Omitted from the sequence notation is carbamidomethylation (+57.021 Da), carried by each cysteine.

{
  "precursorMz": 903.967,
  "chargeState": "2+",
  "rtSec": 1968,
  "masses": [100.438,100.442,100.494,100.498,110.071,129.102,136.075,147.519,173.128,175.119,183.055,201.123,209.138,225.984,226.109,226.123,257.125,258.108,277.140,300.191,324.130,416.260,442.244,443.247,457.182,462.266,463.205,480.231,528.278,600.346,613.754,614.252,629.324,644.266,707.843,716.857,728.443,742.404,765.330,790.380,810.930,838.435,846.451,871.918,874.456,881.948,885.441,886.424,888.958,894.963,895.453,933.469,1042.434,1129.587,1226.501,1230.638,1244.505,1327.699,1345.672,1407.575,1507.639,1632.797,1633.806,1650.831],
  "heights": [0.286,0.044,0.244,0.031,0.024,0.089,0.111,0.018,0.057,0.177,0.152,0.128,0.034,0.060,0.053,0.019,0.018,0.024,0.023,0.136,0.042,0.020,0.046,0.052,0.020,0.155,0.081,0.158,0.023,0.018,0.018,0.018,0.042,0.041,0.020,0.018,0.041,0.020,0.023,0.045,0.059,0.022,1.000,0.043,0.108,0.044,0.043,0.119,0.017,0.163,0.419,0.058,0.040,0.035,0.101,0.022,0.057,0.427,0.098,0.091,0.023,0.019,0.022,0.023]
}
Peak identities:
y1: 175.119
y4: 462.266
y8: 874.456
y11: 1230.638
y12: 1327.699
y13²⁺: 742.404
y14²⁺: 810.930
y15²⁺: 846.451
b3: 324.130
b4: 480.231
b8: 933.469
b10: 1129.587
b12: 1345.672
b13²⁺: 716.857
b15: 1632.797
b4-NH3: 463.205
b13-H2O²⁺: 707.843
p-H2O²⁺: 894.963
p-NH3²⁺: 895.453
internal VT-CO: 173.128
internal VT: 201.123
imm(H): 110.071
b15+i: 1633.806
Rank 1: DAHRPGWLPVSESVTR (99%)
Protein's organism: Homo sapiens
Residues whose order the peaks leave open: G6-L8, P9-V10, S11-E12, V14-T15

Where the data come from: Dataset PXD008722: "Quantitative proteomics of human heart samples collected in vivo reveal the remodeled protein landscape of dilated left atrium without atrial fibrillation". The sample originates from Homo sapiens. The sample: material: right atrium biopsy; clinical group: mitral valve regurgitation; fraction: 6. Cleavage enzyme: trypsin. Tandem mass spectra were obtained on Q Exactive by means of HCD fragmentation.